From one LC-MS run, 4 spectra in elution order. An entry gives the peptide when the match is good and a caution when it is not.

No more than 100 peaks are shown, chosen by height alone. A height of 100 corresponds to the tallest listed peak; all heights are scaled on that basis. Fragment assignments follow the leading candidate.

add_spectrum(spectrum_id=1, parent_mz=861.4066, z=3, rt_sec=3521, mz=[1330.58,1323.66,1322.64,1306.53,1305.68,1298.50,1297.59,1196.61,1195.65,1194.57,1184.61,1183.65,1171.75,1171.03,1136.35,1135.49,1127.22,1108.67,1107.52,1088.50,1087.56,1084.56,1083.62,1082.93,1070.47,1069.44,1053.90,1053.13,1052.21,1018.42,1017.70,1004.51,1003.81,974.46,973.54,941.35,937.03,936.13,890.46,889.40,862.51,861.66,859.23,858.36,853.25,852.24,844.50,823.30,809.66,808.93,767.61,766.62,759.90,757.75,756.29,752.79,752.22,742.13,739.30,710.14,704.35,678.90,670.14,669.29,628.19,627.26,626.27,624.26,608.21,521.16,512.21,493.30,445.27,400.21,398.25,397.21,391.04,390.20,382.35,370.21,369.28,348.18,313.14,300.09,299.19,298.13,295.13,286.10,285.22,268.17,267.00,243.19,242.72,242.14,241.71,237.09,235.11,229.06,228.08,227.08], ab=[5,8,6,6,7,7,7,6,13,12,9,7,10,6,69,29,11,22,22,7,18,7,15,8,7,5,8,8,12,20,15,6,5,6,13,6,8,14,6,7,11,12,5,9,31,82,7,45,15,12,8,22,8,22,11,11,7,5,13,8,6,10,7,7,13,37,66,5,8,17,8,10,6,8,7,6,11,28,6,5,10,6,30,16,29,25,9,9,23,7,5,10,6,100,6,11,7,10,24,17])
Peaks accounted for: 242.14 -> b3, 626.27 -> y5, 313.14 -> b4, 1135.49 -> y20^2, 285.22 -> a4, 1107.52 -> b12-H2O, 757.75 -> y13^2 or y20^3, 1087.56 -> y9, 973.54 -> y8, 739.30 -> y6, 237.09 -> y2, 295.13 -> b4-H2O, 858.36 -> y7-H2O, 608.21 -> y5-H2O, 400.21 -> y3, 1088.50 -> y9 M+1, 1070.47 -> y9-NH3, 1183.65 -> y10-NH3, 974.46 -> y8 M+1, 1171.03 -> y21^2, 1069.44 -> y9-H2O, 859.23 -> y7-H2O M+1
Ranking:
  AGLAPAEVDEDGKEINPHIPEYMS (90%)
Chemical formula: C112H172N28O40S | Calculated monoisotopic mass: 2581.2006 Da | Cleavages seen: 8 of 23 | Residues the ladder does not order: A1-L3, P5-I15, P17-H18, P20-E21, M23-S24

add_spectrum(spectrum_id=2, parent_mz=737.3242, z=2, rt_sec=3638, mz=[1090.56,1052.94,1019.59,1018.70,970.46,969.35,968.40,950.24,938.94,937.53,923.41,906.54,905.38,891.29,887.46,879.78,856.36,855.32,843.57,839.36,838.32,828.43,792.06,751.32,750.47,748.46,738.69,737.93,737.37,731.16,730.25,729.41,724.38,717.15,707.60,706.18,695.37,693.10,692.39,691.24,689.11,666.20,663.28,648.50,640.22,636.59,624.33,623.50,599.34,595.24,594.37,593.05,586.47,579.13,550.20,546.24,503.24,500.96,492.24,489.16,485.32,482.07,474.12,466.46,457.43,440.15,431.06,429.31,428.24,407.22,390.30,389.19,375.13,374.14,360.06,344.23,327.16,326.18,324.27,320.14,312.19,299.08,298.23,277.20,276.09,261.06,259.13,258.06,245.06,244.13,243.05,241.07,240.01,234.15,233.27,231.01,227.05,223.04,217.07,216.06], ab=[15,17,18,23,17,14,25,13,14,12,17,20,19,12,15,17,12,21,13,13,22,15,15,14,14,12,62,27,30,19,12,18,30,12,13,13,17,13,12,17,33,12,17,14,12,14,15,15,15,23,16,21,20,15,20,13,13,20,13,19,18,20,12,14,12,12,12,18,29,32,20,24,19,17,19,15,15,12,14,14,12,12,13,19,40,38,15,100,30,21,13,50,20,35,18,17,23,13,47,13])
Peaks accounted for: 258.06 -> y2-H2O, 276.09 -> y2, 261.06 -> b2, 407.22 -> y3, 724.38 -> b6, 968.40 -> b8, 838.32 -> b7-NH3, 855.32 -> b7, 489.16 -> y4-NH3, 969.35 -> b8 M+1, 750.47 -> y6, 243.05 -> b2-H2O, 839.36 -> b7-NH3 M+1, 856.36 -> b7 M+1
Ranking:
  LM(+15.99)EYGNMLVMEQ (50%)
  LMEYGNM(+15.99)LVMEQ (45%)
Positional isomers that this scan does not fully resolve.

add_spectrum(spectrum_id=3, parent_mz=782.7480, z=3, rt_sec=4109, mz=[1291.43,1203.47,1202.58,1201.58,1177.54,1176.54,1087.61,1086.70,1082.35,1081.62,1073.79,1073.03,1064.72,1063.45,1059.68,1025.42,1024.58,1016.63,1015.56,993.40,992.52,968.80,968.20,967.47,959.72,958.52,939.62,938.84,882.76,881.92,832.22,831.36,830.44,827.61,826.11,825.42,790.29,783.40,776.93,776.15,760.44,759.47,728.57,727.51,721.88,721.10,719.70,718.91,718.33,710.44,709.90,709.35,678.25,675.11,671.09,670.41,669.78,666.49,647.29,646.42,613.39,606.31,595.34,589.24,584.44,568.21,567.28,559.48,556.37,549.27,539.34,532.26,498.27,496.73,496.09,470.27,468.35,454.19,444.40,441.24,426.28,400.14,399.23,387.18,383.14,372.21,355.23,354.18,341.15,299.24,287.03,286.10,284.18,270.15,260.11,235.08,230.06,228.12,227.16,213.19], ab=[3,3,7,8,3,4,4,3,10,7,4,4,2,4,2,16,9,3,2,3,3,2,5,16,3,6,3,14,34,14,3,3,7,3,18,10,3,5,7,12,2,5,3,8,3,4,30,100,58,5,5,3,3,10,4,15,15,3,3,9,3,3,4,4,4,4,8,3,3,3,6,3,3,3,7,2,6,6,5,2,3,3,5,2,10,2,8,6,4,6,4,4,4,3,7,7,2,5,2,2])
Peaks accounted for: 718.33 -> y13^2, 967.47 -> y18^2, 669.78 -> y12^2, 881.92 -> y16^2, 938.84 -> y17^2, 776.15 -> y14^2, 825.42 -> y15^2, 646.42 -> y6, 1024.58 -> y19^2, 1201.58 -> y11, 355.23 -> y3-H2O, 1202.58 -> y11 M+1, 260.11 -> y2, 830.44 -> y8, 958.52 -> y9, 299.24 -> b3, 444.40 -> y4, 831.36 -> y8 M+1, 959.72 -> y9 M+1, 647.29 -> y6 M+1, 1086.70 -> y10
Ranking:
  ALNN(+0.98)GLLVDPHDQQAISDALLK (70%)
  ALNNGLLVDPHDQ(+0.98)QAISDALLK (15%)
  ALNNGLLVDPHDQQ(+0.98)AISDALLK (10%)
Positional isomers that this scan does not fully resolve.

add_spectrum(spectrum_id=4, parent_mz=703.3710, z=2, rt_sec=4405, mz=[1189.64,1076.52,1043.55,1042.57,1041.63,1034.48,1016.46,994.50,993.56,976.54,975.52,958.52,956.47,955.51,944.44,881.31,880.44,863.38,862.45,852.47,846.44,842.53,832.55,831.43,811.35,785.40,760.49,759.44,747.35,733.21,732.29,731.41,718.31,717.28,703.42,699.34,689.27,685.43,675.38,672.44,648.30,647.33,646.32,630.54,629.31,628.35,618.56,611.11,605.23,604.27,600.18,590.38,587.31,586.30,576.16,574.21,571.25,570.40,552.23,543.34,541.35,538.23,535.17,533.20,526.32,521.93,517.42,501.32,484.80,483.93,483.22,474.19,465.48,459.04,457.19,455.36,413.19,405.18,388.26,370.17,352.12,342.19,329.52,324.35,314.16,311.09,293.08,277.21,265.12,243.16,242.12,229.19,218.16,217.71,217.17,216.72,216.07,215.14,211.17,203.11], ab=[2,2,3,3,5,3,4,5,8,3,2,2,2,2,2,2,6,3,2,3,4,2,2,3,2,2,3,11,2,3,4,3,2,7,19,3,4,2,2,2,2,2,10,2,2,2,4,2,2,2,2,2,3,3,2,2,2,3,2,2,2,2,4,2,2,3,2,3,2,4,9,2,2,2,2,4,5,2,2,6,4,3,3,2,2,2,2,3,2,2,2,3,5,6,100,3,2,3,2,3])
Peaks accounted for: 217.17 -> y2, 993.56 -> b9, 717.28 -> b7, 880.44 -> b8, 994.50 -> b9 M+1, 413.19 -> y4, 699.34 -> b7-H2O, 586.30 -> b6-H2O, 863.38 -> b8-NH3, 862.45 -> b8-H2O, 526.32 -> y5, 975.52 -> b9-H2O, 604.27 -> b6, 881.31 -> b8 M+1, 718.31 -> b7 M+1
Ranking:
  FSPGSQIYIPVPT (80%)

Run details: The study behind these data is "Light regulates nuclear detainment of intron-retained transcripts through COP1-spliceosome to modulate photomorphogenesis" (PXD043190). The sample originates from Arabidopsis thaliana. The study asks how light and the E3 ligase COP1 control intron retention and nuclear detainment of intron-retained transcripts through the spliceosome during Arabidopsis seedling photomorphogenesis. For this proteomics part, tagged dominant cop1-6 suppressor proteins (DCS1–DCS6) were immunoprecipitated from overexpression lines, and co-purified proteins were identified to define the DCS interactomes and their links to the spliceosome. Conditions of this sample: genotype: DCS5 overexpression (YFP tag); treatment: immunoprecipitation bait DCS5 (YFP tag). The proteins underwent trypsin digestion. Spectra from Orbitrap Fusion, fragmentation method HCD. Fragment tolerance: 0.5 m/z.